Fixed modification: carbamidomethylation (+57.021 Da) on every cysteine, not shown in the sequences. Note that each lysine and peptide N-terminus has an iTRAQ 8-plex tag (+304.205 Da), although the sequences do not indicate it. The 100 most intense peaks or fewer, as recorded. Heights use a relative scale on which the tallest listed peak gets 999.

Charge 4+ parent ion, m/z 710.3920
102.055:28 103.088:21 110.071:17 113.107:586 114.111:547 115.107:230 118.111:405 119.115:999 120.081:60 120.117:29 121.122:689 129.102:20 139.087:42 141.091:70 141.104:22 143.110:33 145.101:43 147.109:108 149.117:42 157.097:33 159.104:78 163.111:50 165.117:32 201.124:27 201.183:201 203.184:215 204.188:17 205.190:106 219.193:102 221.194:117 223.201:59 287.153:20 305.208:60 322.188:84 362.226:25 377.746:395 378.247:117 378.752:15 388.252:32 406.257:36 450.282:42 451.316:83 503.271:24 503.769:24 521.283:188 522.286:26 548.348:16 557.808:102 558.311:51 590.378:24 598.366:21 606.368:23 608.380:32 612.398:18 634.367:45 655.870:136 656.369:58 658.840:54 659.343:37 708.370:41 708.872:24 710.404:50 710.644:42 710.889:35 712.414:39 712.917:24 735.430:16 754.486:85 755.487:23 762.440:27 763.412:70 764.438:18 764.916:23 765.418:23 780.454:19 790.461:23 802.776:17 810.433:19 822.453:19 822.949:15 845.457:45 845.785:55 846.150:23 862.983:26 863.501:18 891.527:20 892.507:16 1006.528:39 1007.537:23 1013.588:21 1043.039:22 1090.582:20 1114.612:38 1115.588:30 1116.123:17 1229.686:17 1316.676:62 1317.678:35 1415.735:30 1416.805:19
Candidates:
#1 TDLEKDIVSDTSGDFRK (0.99)
Modified residues: only the fixed ones
Formula: C102[13C]21H204N31[15N]3O41
Calculated monoisotopic mass: 2837.5539 Da
Precursor error: -5.3 ppm
Fragment matches: 451.316 is y1, 754.486 is y3, 377.746 is y3²⁺, 1114.612 is y7, 557.808 is y7²⁺, 1316.676 is y9, 658.840 is y9²⁺, 1415.735 is y10, 708.370 is y10²⁺, 764.916 is y11²⁺, 406.257 is b1, 521.283 is b2, 634.367 is b3, 763.412 is b4, 598.366 is b5²⁺, 655.870 is b6²⁺, 712.414 is b7²⁺, 862.983 is b10²⁺, 1043.039 is b14²⁺, 503.271 is b2-H2O, 606.368 is a3, 790.461 is internal DLEK, 102.055 is imm(E), 113.107 is tag reporter, 114.111 is tag reporter, 115.107 is tag reporter, 118.111 is tag reporter, 119.115 is tag reporter, 120.117 is tag reporter, 121.122 is tag reporter, 378.247 is y3²⁺ isotope, 378.752 is y3²⁺ 2nd isotope, 522.286 is b2 isotope, 558.311 is y7²⁺ isotope, 656.369 is b6²⁺ isotope, 659.343 is y9²⁺ isotope, 708.872 is y10²⁺ isotope, 712.917 is b7²⁺ isotope, 755.487 is y3 isotope, 765.418 is y11²⁺ isotope, 1317.678 is y9 isotope

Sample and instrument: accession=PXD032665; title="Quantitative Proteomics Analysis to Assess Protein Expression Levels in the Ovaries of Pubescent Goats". Sample species: Capra hircus. Experimental condition: strain: Anhui white goat; material: ovary; itraq mix: prepubertal and pubertal ovaries. Cleaved with trypsin. These spectra were measured on Q Exactive HF.